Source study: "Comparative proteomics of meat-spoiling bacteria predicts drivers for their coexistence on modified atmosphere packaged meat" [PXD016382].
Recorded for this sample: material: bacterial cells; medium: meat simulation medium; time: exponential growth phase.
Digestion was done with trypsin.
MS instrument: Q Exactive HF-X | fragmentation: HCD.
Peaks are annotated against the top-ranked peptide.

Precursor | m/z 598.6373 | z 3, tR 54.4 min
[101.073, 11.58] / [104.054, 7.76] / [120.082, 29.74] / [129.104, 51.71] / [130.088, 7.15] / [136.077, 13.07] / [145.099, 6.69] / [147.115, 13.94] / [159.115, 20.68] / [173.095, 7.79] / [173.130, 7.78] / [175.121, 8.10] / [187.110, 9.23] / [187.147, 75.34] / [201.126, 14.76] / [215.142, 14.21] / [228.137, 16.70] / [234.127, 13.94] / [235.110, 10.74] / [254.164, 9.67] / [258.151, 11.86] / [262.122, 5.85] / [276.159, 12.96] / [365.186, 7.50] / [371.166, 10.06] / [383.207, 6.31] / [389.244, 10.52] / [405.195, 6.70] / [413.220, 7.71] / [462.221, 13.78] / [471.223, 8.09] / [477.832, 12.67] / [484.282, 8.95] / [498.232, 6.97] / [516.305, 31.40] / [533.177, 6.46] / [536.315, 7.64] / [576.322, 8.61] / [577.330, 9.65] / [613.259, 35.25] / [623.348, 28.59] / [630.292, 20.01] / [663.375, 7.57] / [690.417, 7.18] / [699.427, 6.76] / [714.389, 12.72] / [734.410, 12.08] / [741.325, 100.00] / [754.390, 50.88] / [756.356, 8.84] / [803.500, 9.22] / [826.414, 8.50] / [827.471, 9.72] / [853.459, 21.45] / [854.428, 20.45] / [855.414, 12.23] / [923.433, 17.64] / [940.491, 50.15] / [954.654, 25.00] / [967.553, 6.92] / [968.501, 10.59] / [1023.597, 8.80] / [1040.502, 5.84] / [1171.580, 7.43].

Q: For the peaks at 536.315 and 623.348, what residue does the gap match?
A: Measured gap 87.033 versus residue mass 87.032: a match to serine (S).

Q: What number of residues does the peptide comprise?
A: Residue count: 15.

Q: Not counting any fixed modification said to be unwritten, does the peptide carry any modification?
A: No reportable modification.

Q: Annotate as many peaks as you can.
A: y1 +K = 147.115, y2 +E = 276.159, y3 +I = 389.244, y4 +F = 536.315, y5 +S = 623.348, y6 +M = 754.390, y7 +V = 853.459, y8 +S = 940.491, b2 +RP = 254.164, b3 +E = 383.207, b4 +D = 498.232, b5 +D = 613.259, b6 +Q = 741.325, b6 2+ = 371.166, b8 2+ +IS = 471.223, b9 +V = 1040.502, y1-H2O = 129.104, y1-NH3 = 130.088, y2-H2O = 258.151, b8-H2O = 923.433, b8-H2O 2+ = 462.221, internal SV-CO = 159.115, internal IS-CO = 173.130, internal SV = 187.110, internal IS = 201.126, internal SF = 235.110, Q immonium = 101.073, M immonium = 104.054, F immonium = 120.082

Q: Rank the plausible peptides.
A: RPEDDQISVMSFIEK - 99%

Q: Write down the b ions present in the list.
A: b2, b3, b4, b5, b6, b8 and b9.